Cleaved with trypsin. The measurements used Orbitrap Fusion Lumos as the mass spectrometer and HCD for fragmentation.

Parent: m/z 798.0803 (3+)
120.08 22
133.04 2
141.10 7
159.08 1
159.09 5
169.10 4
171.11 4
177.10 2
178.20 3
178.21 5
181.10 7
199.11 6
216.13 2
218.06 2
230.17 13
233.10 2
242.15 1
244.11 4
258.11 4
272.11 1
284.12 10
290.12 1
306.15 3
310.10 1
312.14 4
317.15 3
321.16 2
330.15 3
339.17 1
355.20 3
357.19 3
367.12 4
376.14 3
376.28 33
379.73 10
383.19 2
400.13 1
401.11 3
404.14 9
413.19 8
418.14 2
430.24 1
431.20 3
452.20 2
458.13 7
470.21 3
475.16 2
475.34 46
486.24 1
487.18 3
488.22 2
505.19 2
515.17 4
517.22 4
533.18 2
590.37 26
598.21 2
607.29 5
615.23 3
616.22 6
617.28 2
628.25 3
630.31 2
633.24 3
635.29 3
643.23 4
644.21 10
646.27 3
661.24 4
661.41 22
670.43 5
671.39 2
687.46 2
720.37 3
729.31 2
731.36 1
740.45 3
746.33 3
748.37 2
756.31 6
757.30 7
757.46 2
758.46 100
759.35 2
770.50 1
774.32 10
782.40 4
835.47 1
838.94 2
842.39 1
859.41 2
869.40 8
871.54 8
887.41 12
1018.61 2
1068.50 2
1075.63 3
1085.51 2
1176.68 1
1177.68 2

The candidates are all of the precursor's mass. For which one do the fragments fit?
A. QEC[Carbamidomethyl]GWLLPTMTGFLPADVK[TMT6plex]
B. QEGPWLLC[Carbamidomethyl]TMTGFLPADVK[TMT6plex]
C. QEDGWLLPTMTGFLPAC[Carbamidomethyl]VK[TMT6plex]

A, sequence QEC[Carbamidomethyl]GWLLPTMTGFLPADVK[TMT6plex]. Matches among the b and y ions: 17 for A, 12 for B and 4 for C.

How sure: very high, 99%
Assignments:
y(1) 376.28
y(2) 475.34
y(3) 590.37
y(4) 661.41
y(5) 758.46
y(5)(2+) 379.73
y(6) 871.54
y(7) 1018.61
y(8) 1075.63
y(9) 1176.68
b(2) 258.11
b(3) 418.14
b(4) 475.16
b(5) 661.24
b(6) 774.32
b(7) 887.41
b(9) 1085.51
y(5)-H2O 740.45
b(3)-H2O 400.13
b(3)-NH3 401.11
b(4)-NH3 458.13
b(5)-H2O 643.23
b(5)-NH3 644.21
b(6)-H2O 756.31
b(6)-NH3 757.30
b(7)-H2O 869.40
a(5) 633.24
a(6) 746.33
a(7) 859.41
internal PA-CO 141.10
internal TG 159.08
internal PA 169.10
internal PT-CO 171.11
internal PT-H2O 181.10
internal PT 199.11
internal C[Carbamidomethyl]G 218.06
internal TM 233.10
internal GW 244.11
internal MTG-H2O 272.11
internal PAD 284.12
internal MTG 290.12
internal TGF 306.15
internal PTM-H2O 312.14
internal PTM 330.15
internal GWL 357.19
internal PADV 383.19
internal C[Carbamidomethyl]GW 404.14
internal PTMT 431.20
internal PTMTG 488.22
internal C[Carbamidomethyl]GWL 517.22
internal EC[Carbamidomethyl]GW 533.18
internal PTMTGF 635.29
imm F 120.08
imm C(cam) 133.04
imm W 159.09
tag ion 230.17
y(9) isotope 1177.68